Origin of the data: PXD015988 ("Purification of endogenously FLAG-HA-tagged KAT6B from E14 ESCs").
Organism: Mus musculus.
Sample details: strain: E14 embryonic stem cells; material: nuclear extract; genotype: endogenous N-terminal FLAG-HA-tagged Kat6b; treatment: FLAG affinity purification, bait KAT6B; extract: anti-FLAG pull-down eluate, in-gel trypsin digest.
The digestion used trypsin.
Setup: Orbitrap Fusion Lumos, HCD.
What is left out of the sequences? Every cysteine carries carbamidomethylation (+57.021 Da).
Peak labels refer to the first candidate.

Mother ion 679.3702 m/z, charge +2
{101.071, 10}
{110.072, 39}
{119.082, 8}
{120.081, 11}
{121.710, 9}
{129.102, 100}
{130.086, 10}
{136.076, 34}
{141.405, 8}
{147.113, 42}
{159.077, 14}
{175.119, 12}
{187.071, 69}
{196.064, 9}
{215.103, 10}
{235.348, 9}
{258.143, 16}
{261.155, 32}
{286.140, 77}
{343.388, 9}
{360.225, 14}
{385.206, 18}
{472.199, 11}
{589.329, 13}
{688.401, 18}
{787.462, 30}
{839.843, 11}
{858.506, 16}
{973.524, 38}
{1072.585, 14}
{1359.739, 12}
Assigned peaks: 129.102 y1-H2O, 286.140 b3, 187.071 b2, 147.113 y1, 973.524 y9, 261.155 y2, 787.462 y7, 688.401 y6, 385.206 b4, 858.506 y8, 258.143 a3, 1072.585 y10, 159.077 a2, 360.225 y3, 589.329 y5, 130.086 y1-NH3, 101.071 Imm-Q, 215.103 internal VD
Top hit: GEVVDAVVTQVNK
Conf.: very strong
Mass error: +0.7 ppm | Intensity explained: 75% | Bonds covered: 10 of 12 | From protein: DNA-directed RNA polymerase II subunit RPB7 (Polr2g, P62488) | Position in protein: 82-94 | Neutral mass: 1356.726 Da | Stretches of unproven order: G1-E2, T9-Q10